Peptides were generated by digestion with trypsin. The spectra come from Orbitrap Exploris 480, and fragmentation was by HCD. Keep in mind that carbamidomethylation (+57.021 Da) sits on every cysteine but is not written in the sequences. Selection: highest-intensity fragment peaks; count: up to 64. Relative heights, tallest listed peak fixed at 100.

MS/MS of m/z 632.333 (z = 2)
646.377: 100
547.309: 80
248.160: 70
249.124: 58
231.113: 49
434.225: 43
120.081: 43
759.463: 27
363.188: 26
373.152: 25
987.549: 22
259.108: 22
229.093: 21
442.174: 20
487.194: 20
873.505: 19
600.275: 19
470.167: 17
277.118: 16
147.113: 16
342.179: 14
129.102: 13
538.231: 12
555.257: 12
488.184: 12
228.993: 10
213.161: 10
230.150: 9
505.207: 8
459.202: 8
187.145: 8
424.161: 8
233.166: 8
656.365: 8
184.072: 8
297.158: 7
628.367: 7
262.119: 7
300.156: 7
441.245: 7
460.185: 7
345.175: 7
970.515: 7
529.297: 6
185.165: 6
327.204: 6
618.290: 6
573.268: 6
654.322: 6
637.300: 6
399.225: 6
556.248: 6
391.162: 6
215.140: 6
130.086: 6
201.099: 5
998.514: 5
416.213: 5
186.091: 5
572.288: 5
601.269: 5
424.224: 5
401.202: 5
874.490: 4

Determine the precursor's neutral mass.
First m/z − 1.00728, then × 2: 1262.651 Da.

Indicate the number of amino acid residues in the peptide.
11 residues in total.

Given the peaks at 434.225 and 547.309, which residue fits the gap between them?
The spacing comes out at 113.084. That corresponds to leucine or isoleucine (L/I), residue mass 113.084.

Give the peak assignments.
y1 +K	147.113
y2 +T	248.160
y3 +D	363.188
y4 +A	434.225
y5 +L	547.309
y6 +V	646.377
y7 +I	759.463
y8 +N	873.505
y9 +N	987.549
b2 +EF	277.118
b3 +N	391.162
b4 +N	505.207
b5 +I	618.290
y1-18	129.102
y1-17	130.086
y2-18	230.150
y3-18	345.175
y4-18	416.213
y5-18	529.297
y6-18	628.367
y9-17	970.515
b2-18	259.108
b3-18	373.152
b4-18	487.194
b4-17	488.184
b5-18	600.275
a2	249.124
internal IV-28	185.165
internal NN-28	201.099
internal IV	213.161
internal NN	229.093
internal FN	262.119
internal LAD	300.156
internal NIV	327.204
internal NNI	342.179
internal VLAD	399.225
internal LADT	401.202
internal NNIV	441.245
F immonium	120.081

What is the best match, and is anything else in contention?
{"EFNNIVLADTK": "99%"}

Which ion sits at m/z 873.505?
m/z 873.505 is identified as y8, representing the last 8 residues (NIVLADTK), charge 1+.

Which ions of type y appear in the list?
y1, y2, y3, y4, y5, y6, y7, y8 and y9.